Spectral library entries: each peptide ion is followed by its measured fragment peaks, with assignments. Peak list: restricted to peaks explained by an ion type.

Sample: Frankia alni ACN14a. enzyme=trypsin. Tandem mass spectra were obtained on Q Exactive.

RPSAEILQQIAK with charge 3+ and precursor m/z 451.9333
	541.273 (10000) b5
	654.357 (5742) b6
	700.440 (2700) y6
	570.325 (2419) y5-17
	587.352 (2316) y5
	201.123 (2299) y2-17
	129.103 (2198) y1-18
	147.113 (1777) y1
	218.150 (1677) y2
	412.232 (1632) b4
	626.367 (1593) a6
	513.280 (1584) a5
	604.343 (1360) b11(2+)
	331.234 (1288) y3
	459.295 (1278) y4
	101.072 (1181) Imm-Q
	442.265 (1158) y4-17
	102.056 (1152) Imm-E
	130.087 (996) y1-17
	370.208 (977) int(LQQ)
	767.439 (877) b7
	384.235 (857) a4
	394.226 (831) b4-18
	254.162 (827) b2
Estimated confidence: secure

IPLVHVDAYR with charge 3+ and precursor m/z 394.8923
	86.097 (10000) Imm-L/I
	380.690 (5771) y6(2+)
	211.144 (4685) b2
	183.149 (4041) a2
	760.374 (3967) y6
	623.315 (3604) y5
	524.247 (3313) y4
	136.076 (2629) Imm-Y
	409.219 (2583) y3
	535.294 (2423) y9(2+)
	110.072 (2393) Imm-H
	430.225 (2114) y7(2+)
	859.442 (2043) y7
	175.119 (2007) y1
	357.198 (1907) y9(3+)
	237.135 (1594) int(VH)
	486.767 (1318) y8(2+)
	447.272 (1110) int(PLVH)
	209.140 (858) int(VH-28)
	310.211 (682) int(PLV)
	350.218 (577) int(LVH)
	972.523 (450) y8
	158.092 (283) y1-17
	312.160 (220) y5(2+)
	336.202 (206) int(VHV)
	546.340 (182) int(PLVHV)
	321.156 (177) y2-17
	338.182 (130) y2
	215.103 (120) int(VD)
	743.348 (112) y6-17
Estimated confidence: secure

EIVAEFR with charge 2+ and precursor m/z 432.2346
	72.082 (10000) Imm-V
	522.267 (9604) y4
	215.139 (9170) a2
	322.187 (6304) y2
	621.336 (6191) y5
	451.230 (2925) y3
	86.097 (2703) Imm-L/I
	175.119 (2120) y1
	243.134 (1818) b2
	171.113 (1379) int(VA)
	324.192 (1304) b3-18
	143.118 (1276) int(VA-28)
	305.161 (994) y2-17
	225.123 (964) b2-18
	120.081 (767) Imm-F
	158.092 (596) y1-17
	102.055 (545) a1
	84.045 (532) Imm-E-18
	201.088 (450) int(AE)
	311.171 (342) y5(2+)
	300.156 (308) int(VAE)
	504.259 (257) y4-18
	604.309 (233) y5-17
	505.245 (155) y4-17
Estimated confidence: secure

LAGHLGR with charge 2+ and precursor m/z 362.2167
	86.097 (10000) Imm-L/I
	305.675 (5083) y6(2+)
	539.306 (4783) y5
	270.156 (4380) y5(2+)
	241.646 (4216) y4(2+)
	157.134 (3896) a2
	345.226 (3535) y3
	175.119 (3164) y1
	232.141 (2744) y2
	610.342 (2671) y6
	110.072 (2617) Imm-H
	195.088 (1847) int(GH)
	185.128 (1498) b2
	482.284 (1214) y4
	143.118 (1157) int(LG-28)
	171.113 (885) int(LG)
	266.125 (880) int(AGH)
	167.093 (743) int(GH-28)
	158.092 (698) y1-17
	112.087 (622) Imm-R-17
	379.206 (551) b4
	251.149 (497) int(HL)
	215.114 (490) y2-17
	351.216 (428) a4
	308.171 (266) int(GHL)
	233.133 (259) y4-17(2+)
	353.214 (245) precursor-18(2+)
Estimated confidence: secure